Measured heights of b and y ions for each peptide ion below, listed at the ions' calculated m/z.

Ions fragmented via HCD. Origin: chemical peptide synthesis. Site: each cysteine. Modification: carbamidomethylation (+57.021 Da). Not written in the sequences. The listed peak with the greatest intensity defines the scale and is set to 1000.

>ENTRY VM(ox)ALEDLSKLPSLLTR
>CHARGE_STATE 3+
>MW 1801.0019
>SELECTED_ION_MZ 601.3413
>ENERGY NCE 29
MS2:
175.12[30] [y1]
247.11[230] [b2]
318.15[110] [b3]
343.71[130] [y6++]
400.26[30] [y7++]
431.23[20] [b4]
464.30[30] [y8++]
502.33[20] [y4]
558.80[20] [b10++]
560.27[20] [b5]
564.36[50] [y10++]
589.37[60] [y5]
621.87[80] [y11++]
675.30[40] [b6]
686.42[1000] [y6]
742.94[190] [y13++]
778.46[830] [y14++]
788.39[20] [b7]
799.50[190] [y7]
851.97[280] [y15++]
875.42[40] [b8]
927.60[70] [y8]
1003.51[10] [b9]
1014.63[80] [y9]
1116.60[10] [b10]
1127.71[10] [y10]
END

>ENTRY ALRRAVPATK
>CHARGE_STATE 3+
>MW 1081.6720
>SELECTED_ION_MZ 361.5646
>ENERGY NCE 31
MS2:
147.11[340] [y1]
185.13[30] [b2]
208.63[60] [y4++]
248.16[130] [y2]
249.17[100] [b4++]
284.69[90] [b5++]
319.20[30] [y3]
334.22[690] [b6++]
341.23[20] [b3]
371.73[10] [y7++]
382.75[250] [b7++]
416.25[130] [y4]
418.27[1000] [b8++]
468.79[380] [b9++]
568.37[20] [b5]
667.44[30] [b6]
764.49[30] [b7]
835.53[20] [b8]
END

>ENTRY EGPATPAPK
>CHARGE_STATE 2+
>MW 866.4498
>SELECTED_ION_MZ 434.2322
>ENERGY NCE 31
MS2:
147.11[80] [y1]
187.07[30] [b2]
244.17[1000] [y2]
315.20[130] [y3]
341.20[660] [y7++]
369.71[30] [y8++]
412.26[890] [y4]
513.30[500] [y5]
584.34[340] [y6]
681.39[170] [y7]
738.41[40] [y8]
END

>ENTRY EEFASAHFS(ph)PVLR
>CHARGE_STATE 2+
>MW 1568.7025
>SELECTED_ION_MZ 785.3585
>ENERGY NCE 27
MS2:
175.12[460] [y1]
259.09[310] [b2]
288.20[180] [y2]
406.16[190] [b3]
468.23[110] [y7++]
477.20[60] [b4]
484.32[1000] [y4]
503.75[80] [y8++]
547.26[300] [y9++]
564.23[70] [b5]
582.78[250] [y10++]
635.27[90] [b6]
651.32[160] [y5]
656.32[640] [y11++]
720.84[90] [y12++]
772.33[230] [b7]
798.39[290] [y6]
919.39[130] [b8]
935.45[420] [y7]
1006.49[200] [y8]
1086.39[60] [b9]
1093.52[350] [y9]
1164.56[170] [y10]
1311.62[120] [y11]
END

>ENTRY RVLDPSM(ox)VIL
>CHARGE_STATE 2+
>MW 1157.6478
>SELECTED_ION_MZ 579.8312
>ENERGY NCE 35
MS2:
132.10[170] [y1]
245.19[230] [y2]
369.26[60] [b3]
408.21[100] [b7++]
457.74[50] [b8++]
484.29[660] [b4]
581.34[60] [b5]
668.37[140] [b6]
815.41[1000] [b7]
914.48[730] [b8]
1027.56[60] [b9]
END

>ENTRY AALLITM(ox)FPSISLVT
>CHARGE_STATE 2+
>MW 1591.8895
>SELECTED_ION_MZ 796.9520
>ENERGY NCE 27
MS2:
120.07[80] [y1]
143.08[70] [b2]
219.13[630] [y2]
256.17[710] [b3]
332.22[40] [y3]
369.25[990] [b4]
419.25[60] [y4]
482.33[1000] [b5]
583.38[150] [b6]
716.42[150] [y7]
730.42[300] [b7]
863.49[120] [y8]
877.49[840] [b8]
974.54[120] [b9]
1061.57[240] [b10]
1111.57[70] [y10]
1174.65[250] [b11]
1261.69[350] [b12]
1374.77[80] [b13]
END

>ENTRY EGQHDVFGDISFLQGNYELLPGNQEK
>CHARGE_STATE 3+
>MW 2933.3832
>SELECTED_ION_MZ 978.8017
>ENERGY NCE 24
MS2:
276.16[10] [y2]
404.21[20] [y3]
518.26[10] [y4]
549.75[20] [b10++]
575.28[30] [y5]
593.26[30] [b11++]
666.28[40] [b6]
666.80[30] [b12++]
672.33[1000] [y6]
723.34[30] [b13++]
745.37[20] [y13++]
785.42[160] [y7]
787.37[20] [b14++]
801.91[10] [y14++]
813.35[40] [b7]
815.88[20] [b15++]
872.90[20] [b16++]
898.50[80] [y8]
954.43[60] [b17++]
985.40[40] [b9]
1018.95[60] [b18++]
1027.54[90] [y9]
1075.49[60] [b19++]
1098.49[70] [b10]
1132.04[30] [b20++]
1185.52[40] [b11]
1190.61[40] [y10]
1304.65[20] [y11]
1332.59[40] [b12]
1361.67[80] [y12]
1445.67[40] [b13]
1489.73[30] [y13]
1573.73[20] [b14]
END

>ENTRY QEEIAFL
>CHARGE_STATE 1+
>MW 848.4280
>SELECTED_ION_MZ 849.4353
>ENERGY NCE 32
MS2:
258.11[430] [b2]
279.17[100] [y2]
387.15[1000] [b3]
500.24[170] [b4]
571.27[110] [b5]
END

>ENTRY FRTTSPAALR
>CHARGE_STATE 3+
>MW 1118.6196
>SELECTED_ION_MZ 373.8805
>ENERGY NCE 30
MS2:
175.12[450] [y1]
264.17[430] [y5++]
288.20[140] [y2]
304.18[90] [b2]
359.24[700] [y3]
405.22[40] [b3]
430.28[1000] [y4]
506.27[160] [b4]
527.33[640] [y5]
593.30[570] [b5]
614.36[40] [y6]
761.39[20] [b7]
END

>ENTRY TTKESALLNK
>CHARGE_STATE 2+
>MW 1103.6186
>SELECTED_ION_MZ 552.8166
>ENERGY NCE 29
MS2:
147.11[580] [y1]
203.10[30] [b2]
261.16[1000] [y2]
331.20[40] [b3]
366.20[20] [b7++]
374.24[430] [y3]
460.24[100] [b4]
487.32[220] [y4]
558.36[160] [y5]
618.31[230] [b6]
645.39[570] [y6]
731.39[710] [b7]
774.44[380] [y7]
844.48[710] [b8]
958.52[570] [b9]
END

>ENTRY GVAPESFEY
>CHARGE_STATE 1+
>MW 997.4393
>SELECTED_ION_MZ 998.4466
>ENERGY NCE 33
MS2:
157.10[120] [b2]
182.08[20] [y1]
228.13[120] [b3]
311.12[140] [y2]
325.19[60] [b4]
454.23[40] [b5]
458.19[50] [y3]
541.26[90] [b6]
545.22[80] [y4]
674.27[20] [y5]
688.33[100] [b7]
771.32[1000] [y6]
817.37[50] [b8]
842.36[190] [y7]
END